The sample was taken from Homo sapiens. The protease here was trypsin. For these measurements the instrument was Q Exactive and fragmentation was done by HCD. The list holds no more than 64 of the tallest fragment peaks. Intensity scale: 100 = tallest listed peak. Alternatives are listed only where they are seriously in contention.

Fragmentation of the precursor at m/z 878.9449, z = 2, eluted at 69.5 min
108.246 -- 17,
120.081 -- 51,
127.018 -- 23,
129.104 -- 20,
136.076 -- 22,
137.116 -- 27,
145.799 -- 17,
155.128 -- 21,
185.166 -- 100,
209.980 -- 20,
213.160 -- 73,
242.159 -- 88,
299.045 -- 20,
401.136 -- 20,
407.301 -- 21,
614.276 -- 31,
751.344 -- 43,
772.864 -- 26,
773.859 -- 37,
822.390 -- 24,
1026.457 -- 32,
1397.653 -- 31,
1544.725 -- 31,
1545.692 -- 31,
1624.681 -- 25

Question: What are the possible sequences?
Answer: IVFSGNLFQHQEDSK(+8)
Assignment confidence: very strong

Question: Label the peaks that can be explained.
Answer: a2 185.166, y2 242.159, b2 213.160, imm(F) 120.081, y6 751.344, y8 1026.457, y12 1397.653, y5 614.276, y13 1544.725, y1-H2O 137.116, y13^2+ 772.864, y14^2+ 822.390, y1 155.128

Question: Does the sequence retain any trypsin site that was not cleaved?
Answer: It has none.

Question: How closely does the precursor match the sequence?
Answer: The calculated m/z is 878.9409, so the error is +4.6 ppm.

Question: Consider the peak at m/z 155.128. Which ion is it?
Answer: Ion y1 is the peak at m/z 155.128: the last residue (K), charge 1+.